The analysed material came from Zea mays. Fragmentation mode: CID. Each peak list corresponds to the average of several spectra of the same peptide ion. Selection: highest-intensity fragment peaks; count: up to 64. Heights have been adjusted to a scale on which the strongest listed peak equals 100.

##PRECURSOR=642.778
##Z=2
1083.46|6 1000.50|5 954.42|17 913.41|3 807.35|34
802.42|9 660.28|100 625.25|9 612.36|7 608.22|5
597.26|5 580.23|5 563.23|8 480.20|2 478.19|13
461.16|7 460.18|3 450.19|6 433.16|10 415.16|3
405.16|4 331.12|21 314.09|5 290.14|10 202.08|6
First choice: SNEFFPGTN(+0.98)DR
Confidence: very strong, 99%
PTMs: deamidation on N9 | Calculated monoisotopic mass: 1283.5418 Da | Intensity explained: 86% | Bond coverage: 7 of 10 | Order not fixed by the main ion series: S1-N2, G7-T8, D10-R11
Explained peaks: y2 at 290.14; y3 at 405.16; y5 at 563.23; y6 at 660.28; y7 at 807.35; y8 at 954.42; y9 at 1083.46; b2 at 202.08; b3 at 331.12; b4 at 478.19; b5 at 625.25; b3-NH3 at 314.09; b4-H2O at 460.18; b4-NH3 at 461.16; b5-NH3 at 608.22; a4 at 450.19; a5 at 597.26